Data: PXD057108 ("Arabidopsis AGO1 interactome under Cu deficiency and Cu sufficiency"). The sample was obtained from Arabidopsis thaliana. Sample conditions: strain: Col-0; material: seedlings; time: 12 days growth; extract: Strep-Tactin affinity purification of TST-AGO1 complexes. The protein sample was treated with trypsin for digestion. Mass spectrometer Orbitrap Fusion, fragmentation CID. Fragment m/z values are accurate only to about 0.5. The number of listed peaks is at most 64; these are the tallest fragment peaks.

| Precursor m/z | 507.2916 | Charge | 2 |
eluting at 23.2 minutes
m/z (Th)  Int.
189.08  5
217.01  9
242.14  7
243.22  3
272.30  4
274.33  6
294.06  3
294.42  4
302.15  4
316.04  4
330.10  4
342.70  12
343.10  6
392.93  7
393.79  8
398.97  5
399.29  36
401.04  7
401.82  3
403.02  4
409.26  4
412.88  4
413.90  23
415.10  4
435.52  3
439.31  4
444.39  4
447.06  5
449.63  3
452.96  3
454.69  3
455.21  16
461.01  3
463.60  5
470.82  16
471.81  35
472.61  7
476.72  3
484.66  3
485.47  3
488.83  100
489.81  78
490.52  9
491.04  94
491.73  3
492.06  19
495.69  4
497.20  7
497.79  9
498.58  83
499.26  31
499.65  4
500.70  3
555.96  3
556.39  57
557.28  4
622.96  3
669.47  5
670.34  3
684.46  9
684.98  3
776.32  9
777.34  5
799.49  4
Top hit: SEIKGGAVPR, 0.99
Theoretical neutral mass: 1012.5665 Da
Error: +2.1 ppm
Cleavages seen: 5 of 9
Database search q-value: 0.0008
Measured neutral mass: 1012.569 Da
Residues the ladder does not order: S1-E2, G6-V8, P9-R10
Fragment assignments: p-H2O++ 498.58, y6 556.39, y8++ 399.29, y5 499.26, y7++ 342.70, y7 684.46, b2 217.01, b5-H2O 497.20, a2 189.08, y6 13C 557.28, b3 330.10, y2 272.30, a3 302.15